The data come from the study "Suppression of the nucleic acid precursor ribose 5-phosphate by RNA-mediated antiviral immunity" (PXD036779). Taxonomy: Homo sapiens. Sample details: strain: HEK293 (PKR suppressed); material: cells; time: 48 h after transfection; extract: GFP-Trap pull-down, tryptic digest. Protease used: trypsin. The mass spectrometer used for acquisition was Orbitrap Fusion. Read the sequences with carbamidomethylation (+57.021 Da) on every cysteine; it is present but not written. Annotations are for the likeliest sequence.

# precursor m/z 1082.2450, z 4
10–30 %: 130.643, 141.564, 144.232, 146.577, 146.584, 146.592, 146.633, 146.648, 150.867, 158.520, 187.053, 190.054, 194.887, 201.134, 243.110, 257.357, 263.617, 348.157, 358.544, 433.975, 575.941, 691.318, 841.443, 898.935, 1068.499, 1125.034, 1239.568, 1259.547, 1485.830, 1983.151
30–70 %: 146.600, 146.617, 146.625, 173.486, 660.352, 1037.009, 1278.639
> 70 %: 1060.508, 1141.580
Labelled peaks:
- 660.352: y6
- 1141.580: y10
- 1278.639: y11
- 898.935: y16 2+
- 1060.508: y19 2+
- 1125.034: y20 2+
- 1239.568: y22 2+
- 190.054: b1
- 348.157: internal PSY
Sequence: [Acetyl]-M[Oxidation]NQTDKNQQEIPSYLNDEPPEGSMKDHPQQQPGMLSR - 60%
Measured neutral mass: 4324.951 Da